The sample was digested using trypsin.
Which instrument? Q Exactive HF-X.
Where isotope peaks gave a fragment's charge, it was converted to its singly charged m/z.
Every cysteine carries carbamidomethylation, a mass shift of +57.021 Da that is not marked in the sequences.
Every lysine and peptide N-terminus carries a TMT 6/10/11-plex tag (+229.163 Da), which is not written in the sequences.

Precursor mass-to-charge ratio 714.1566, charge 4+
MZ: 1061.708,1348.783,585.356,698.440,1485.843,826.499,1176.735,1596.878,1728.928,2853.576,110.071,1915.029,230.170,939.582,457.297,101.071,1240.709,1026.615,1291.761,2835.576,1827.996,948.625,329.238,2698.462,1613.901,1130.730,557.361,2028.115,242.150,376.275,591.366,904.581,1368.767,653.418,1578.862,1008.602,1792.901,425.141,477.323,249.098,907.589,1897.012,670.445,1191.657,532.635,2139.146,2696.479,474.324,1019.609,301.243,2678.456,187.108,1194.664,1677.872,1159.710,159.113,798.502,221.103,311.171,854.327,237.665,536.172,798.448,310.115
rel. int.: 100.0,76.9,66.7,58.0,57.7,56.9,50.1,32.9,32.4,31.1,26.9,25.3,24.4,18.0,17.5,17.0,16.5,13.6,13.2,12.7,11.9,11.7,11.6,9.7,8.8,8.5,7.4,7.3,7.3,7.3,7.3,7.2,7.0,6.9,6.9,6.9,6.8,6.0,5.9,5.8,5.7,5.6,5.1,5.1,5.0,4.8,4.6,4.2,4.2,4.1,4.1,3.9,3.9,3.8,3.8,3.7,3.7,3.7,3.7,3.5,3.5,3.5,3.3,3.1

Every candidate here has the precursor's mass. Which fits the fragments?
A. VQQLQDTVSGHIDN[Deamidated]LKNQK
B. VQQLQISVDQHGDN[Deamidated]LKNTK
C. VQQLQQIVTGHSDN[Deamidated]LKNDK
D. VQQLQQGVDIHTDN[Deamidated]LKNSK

Chosen: B (VQQLQISVDQHGDN[Deamidated]LKNTK).

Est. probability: 99%
Fragment assignments: 1061.708 (y5) | 1348.783 (y8) | 585.356 (b3) | 698.440 (b4) | 1485.843 (y9) | 826.499 (b5) | 1176.735 (y6) | 1596.878 (y10-NH3) | 1728.928 (y11) | 110.071 (imm. H) | 1915.029 (y13) | 230.170 (intact tag) | 939.582 (b6) | 457.297 (b2) | 101.071 (imm. Q) | 1240.709 (b9) | 1026.615 (b7) | 1291.761 (y7) | 1827.996 (y12) | 948.625 (y4) | 329.238 (b1) | 1613.901 (y10) | 557.361 (a3) | 2028.115 (y14) | 242.150 (QL internal) | 376.275 (y1) | 591.366 (y3) | 1368.767 (b10) | 1008.602 (b7-H2O) | 1792.901 (b14) | 425.141 (HGDN[Deamidated] internal) | 477.323 (y2) | 1897.012 (y13-H2O) | 670.445 (a4) | 2139.146 (y15-NH3) | 301.243 (a1) | 187.108 (SV internal) | 1677.872 (b13) | 1159.710 (y6-NH3) | 159.113 (SV-CO internal) | 798.502 (a5) | 798.448 (y10-H2O++) | 310.115 (HGD internal)